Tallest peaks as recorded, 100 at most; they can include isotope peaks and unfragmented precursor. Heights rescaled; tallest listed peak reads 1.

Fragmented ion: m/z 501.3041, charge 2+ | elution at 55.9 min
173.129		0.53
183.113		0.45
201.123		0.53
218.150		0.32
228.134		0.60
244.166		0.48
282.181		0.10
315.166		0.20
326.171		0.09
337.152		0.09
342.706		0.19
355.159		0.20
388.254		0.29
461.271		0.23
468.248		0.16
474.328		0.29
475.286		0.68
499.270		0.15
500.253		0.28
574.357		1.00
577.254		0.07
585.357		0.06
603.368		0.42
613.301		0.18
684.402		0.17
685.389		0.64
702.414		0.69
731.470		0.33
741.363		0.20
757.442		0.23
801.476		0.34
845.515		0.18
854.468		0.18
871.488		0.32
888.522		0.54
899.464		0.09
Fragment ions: {"218.150": "y2 +AK", "388.254": "y4 +GL", "475.286": "y5 +S", "574.357": "y6 +V", "702.414": "y7 +Q", "801.476": "y8 +V", "888.522": "y9 +S", "201.123": "b2 +LS", "684.402": "y7-H2O", "685.389": "y7-NH3", "342.706": "y7-H2O++", "871.488": "y9-NH3", "183.113": "b2-H2O", "282.181": "b3-H2O", "173.129": "a2", "228.134": "int. VQ", "315.166": "int. SVQ"}
ID: LSVQVSGLAK (confidence 99%)
Elemental formula: C44H80N12O14
Theoretical neutral mass: 1000.5917 Da
Precursor error: +1.9 ppm
Explained intensity: 66%
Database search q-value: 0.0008
Protein match: protein-glutamine gamma-glutamyltransferase (F13A, C0H9Z9)
Residues: 637-646

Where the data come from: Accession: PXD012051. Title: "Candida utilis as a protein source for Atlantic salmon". Biological source: Salmo salar. Plasma diluted to 40 µg protein, in-solution trypsin digestion, ZipTip C18 cleanup; nanoLC on 50 cm Acclaim PepMap C18 coupled to Q Exactive, DDA top-10 HCD, label-free MS1 quantification with MaxQuant. Conditions of this sample: material: blood plasma. Protein cleavage by trypsin. Spectra from Q Exactive.